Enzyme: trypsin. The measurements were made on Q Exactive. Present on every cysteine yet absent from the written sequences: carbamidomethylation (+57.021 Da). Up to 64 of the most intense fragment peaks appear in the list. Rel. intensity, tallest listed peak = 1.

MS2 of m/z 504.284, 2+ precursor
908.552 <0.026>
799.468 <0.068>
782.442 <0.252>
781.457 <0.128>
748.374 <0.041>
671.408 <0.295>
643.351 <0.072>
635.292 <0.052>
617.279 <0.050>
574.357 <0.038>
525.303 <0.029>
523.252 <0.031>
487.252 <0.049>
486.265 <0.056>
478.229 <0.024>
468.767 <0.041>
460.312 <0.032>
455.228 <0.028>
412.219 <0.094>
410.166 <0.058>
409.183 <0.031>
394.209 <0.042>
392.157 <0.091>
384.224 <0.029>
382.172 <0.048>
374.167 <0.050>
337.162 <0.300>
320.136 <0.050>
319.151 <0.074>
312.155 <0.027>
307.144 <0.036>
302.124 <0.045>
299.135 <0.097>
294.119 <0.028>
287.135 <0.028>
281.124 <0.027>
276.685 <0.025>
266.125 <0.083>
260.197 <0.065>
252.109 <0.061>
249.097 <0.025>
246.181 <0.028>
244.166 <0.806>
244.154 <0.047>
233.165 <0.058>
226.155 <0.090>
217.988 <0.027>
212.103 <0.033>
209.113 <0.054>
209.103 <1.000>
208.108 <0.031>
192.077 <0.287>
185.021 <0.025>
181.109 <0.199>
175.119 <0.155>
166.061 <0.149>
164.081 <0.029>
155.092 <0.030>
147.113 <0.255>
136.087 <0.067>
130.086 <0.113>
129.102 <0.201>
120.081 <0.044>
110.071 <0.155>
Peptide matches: {"AHQPNSLLK": 0.99}
Mods: none; Molecular formula: C44H74N14O13; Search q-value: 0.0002; Precursor neutral mass: 1006.553 Da; Order not shown by the fragments: none
Marked peaks:
908.552 <0.026> unknown
799.468 <0.068> y7
782.442 <0.252> y7-NH3
781.457 <0.128> y7-H2O
748.374 <0.041> b7
671.408 <0.295> y6
643.351 <0.072> unknown
635.292 <0.052> b6
617.279 <0.050> b6-H2O
574.357 <0.038> y5
525.303 <0.029> int. PNSLL
523.252 <0.031> unknown
487.252 <0.049> unknown
486.265 <0.056> unknown
478.229 <0.024> unknown
468.767 <0.041> y8^2+
460.312 <0.032> y4
455.228 <0.028> unknown
412.219 <0.094> int. PNSL
410.166 <0.058> unknown
409.183 <0.031> unknown
394.209 <0.042> unknown
392.157 <0.091> unknown
384.224 <0.029> unknown
382.172 <0.048> unknown
374.167 <0.050> unknown
337.162 <0.300> b3
320.136 <0.050> b3-NH3
319.151 <0.074> b3-H2O
312.155 <0.027> unknown
307.144 <0.036> unknown
302.124 <0.045> unknown
299.135 <0.097> int. PNS
294.119 <0.028> unknown
287.135 <0.028> unknown
281.124 <0.027> int. PNS-H2O
276.685 <0.025> unknown
266.125 <0.083> int. HQ
260.197 <0.065> y2
252.109 <0.061> unknown
249.097 <0.025> unknown
246.181 <0.028> unknown
244.166 <0.806> unknown
244.154 <0.047> unknown
233.165 <0.058> unknown
226.155 <0.090> unknown
217.988 <0.027> unknown
212.103 <0.033> int. PN
209.113 <0.054> unknown
209.103 <1.000> b2
208.108 <0.031> unknown
192.077 <0.287> unknown
185.021 <0.025> unknown
181.109 <0.199> a2
175.119 <0.155> unknown
166.061 <0.149> unknown
164.081 <0.029> unknown
155.092 <0.030> unknown
147.113 <0.255> y1
136.087 <0.067> unknown
130.086 <0.113> y1-NH3
129.102 <0.201> y1-H2O
120.081 <0.044> unknown
110.071 <0.155> immonium H